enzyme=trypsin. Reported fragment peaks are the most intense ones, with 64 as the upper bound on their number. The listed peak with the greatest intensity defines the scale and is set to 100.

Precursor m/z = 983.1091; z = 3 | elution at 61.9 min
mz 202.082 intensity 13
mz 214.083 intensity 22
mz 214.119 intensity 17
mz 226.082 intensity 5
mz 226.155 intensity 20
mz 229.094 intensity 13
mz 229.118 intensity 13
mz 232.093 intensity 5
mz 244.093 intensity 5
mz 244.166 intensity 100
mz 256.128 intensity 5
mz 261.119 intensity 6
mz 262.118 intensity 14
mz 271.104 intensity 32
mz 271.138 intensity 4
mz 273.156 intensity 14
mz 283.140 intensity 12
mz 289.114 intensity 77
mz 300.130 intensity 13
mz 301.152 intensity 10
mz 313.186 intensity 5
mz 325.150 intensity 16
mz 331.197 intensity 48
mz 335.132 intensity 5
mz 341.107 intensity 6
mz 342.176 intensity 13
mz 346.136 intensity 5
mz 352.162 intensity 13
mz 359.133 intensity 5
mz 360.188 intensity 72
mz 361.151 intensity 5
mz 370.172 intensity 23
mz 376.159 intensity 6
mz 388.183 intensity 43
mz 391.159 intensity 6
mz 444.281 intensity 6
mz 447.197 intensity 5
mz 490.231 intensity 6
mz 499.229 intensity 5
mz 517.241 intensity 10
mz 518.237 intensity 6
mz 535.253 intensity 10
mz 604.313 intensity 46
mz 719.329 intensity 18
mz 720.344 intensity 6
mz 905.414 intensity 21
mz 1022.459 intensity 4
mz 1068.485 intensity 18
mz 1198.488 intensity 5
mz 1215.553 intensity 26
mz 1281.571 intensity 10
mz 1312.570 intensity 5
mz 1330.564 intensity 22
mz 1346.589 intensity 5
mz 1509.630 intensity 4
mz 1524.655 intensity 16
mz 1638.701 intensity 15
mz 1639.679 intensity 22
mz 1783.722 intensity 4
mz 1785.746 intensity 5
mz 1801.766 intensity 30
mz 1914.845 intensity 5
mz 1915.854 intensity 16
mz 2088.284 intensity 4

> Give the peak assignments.
- y2, 244.166
- y3, 331.197
- y4, 444.281
- y5, 604.313
- y8, 1068.485
- y9, 1215.553
- y10, 1330.564
- y11, 1524.655
- y12, 1638.701
- y13, 1801.766
- y14, 1914.845
- b3, 232.093
- b4, 289.114
- b5, 388.183
- b6, 535.253
- b10, 905.414
- y2-H2O, 226.155
- y3-H2O, 313.186
- y10-H2O, 1312.570
- b3-H2O, 214.083
- b4-H2O, 271.104
- b5-H2O, 370.172
- b6-H2O, 517.241
- a4, 261.119
- a5, 360.188
- internal-SGG, 202.082
- internal-GGV, 214.119
- internal-NN, 229.094
- internal-FN, 262.118
- internal-AAQ, 271.138
- internal-NNA, 300.130
- internal-SGGV, 301.152
- internal-C[+57.0215]LS, 361.151
- internal-FNN, 376.159
- internal-FNNA, 447.197

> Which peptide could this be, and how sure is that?
SSGGVFNNAAQIYNH[+57.0215]DFYWDC[+57.0215]LSPK
Certainty: 0.90
Could also be: none

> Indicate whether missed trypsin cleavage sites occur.
Count: 0.

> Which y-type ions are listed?
y2, y3, y4, y5, y8, y9, y10, y11, y12, y13 and y14.

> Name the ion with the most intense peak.
m/z 244.166, ion y2, the last 2 residues (PK), charge 1+.